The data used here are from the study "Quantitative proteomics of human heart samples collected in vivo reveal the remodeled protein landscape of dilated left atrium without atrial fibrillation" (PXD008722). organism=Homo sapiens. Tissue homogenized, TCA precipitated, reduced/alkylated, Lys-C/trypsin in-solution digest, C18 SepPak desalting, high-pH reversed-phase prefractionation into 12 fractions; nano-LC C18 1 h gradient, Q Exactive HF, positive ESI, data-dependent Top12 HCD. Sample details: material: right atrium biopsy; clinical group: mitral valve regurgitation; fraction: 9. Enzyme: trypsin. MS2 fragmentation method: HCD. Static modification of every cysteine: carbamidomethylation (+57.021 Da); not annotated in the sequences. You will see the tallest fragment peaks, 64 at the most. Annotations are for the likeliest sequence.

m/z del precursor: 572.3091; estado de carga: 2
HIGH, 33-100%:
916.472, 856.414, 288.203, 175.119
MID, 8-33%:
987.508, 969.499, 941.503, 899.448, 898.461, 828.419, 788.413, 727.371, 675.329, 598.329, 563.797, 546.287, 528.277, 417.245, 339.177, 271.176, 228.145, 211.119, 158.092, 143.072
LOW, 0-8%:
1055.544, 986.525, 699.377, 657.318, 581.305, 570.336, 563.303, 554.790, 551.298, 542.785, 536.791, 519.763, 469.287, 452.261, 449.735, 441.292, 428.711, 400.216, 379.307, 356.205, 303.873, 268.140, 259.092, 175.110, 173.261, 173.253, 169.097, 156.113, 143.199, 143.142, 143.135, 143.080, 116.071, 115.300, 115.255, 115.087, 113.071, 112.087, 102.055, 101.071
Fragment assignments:
* 175.119 = y1 +R
* 288.203 = y2 +L
* 417.245 = y3 +E
* 546.287 = y4 +E
* 675.329 = y5 +E
* 788.413 = y6 +L
* 916.472 = y7 +Q
* 536.791 = y8++ +R
* 228.145 = b2 +AR
* 356.205 = b3 +Q
* 469.287 = b4 +L
* 598.329 = b5 +E
* 727.371 = b6 +E
* 856.414 = b7 +E
* 428.711 = b7++
* 969.499 = b8 +L
* 158.092 = y1-NH3
* 271.176 = y2-NH3
* 400.216 = y3-NH3
* 528.277 = y4-H2O
* 657.318 = y5-H2O
* 898.461 = y7-H2O
* 899.448 = y7-NH3
* 449.735 = y7-H2O++
* 1055.544 = y8-NH3
* 211.119 = b2-NH3
* 339.177 = b3-NH3
* 452.261 = b4-NH3
* 581.305 = b5-NH3
* 441.292 = a4
* 570.336 = a5
* 699.377 = a6
* 828.419 = a7
* 941.503 = a8
* 563.303 = precursor-H2O++
* 563.797 = precursor-NH3++
* 259.092 = internal-EE
* 101.071 = immonium Q
* 102.055 = immonium E
* 112.087 = immonium R-NH3
Ranked matches: {"ARQLEEELR": 0.99}
Modifications: none
Formula: C47H82N16O17
Calculated monoisotopic mass: 1142.6044 Da
Precursor mass error: -0.6 ppm
Backbone bonds with an ion: 8 of 8
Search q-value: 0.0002
Precursor neutral mass: 1142.604 Da